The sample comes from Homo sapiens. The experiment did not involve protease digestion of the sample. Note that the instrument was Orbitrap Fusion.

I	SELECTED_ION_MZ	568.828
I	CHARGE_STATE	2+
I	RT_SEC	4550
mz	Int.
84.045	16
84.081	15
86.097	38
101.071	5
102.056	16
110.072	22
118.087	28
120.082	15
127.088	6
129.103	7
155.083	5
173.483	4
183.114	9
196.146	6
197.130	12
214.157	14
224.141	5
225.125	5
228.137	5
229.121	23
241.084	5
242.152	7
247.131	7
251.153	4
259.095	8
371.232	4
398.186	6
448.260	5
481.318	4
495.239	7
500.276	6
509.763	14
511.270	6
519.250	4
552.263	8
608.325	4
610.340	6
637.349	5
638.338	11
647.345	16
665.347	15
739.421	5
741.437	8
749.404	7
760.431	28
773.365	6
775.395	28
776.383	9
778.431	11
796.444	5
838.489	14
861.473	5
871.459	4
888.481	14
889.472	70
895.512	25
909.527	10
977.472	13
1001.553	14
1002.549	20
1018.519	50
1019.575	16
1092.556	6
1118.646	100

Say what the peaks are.
889.47 -> b8-NH3, 86.10 -> L/I immonium, 118.09 -> y1, 775.40 -> b7-H2O, 895.51 -> y8, 110.07 -> H immonium, 1002.55 -> b9-NH3, 1019.58 -> b9, 84.05 -> Q-NH3 immonium, 838.49 -> y7, 888.48 -> b8-H2O, 214.16 -> a2, 638.34 -> b6-H2O, 776.38 -> b7-NH3, 741.44 -> y6, 242.15 -> b2, 495.24 -> int PPYH, 511.27 -> int PYHI, 398.19 -> int PYH, 127.09 -> int GP-CO, 448.26 -> y8^2, 225.13 -> b2-NH3, 155.08 -> int GP, 101.07 -> a1, 224.14 -> b2-H2O, 251.15 -> int HI, 481.32 -> y4, 608.33 -> int PPYHI

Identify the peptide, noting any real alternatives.
QLGPPYHILV (99%)
Likely interfering peptide: KIEEFLEEV, charge 2, m/z 568.30; its peaks: 247.13 -> y2, 371.23 -> b3, 500.28 -> b4, 647.35 -> b5, 760.43 -> b6, 1018.52 -> b8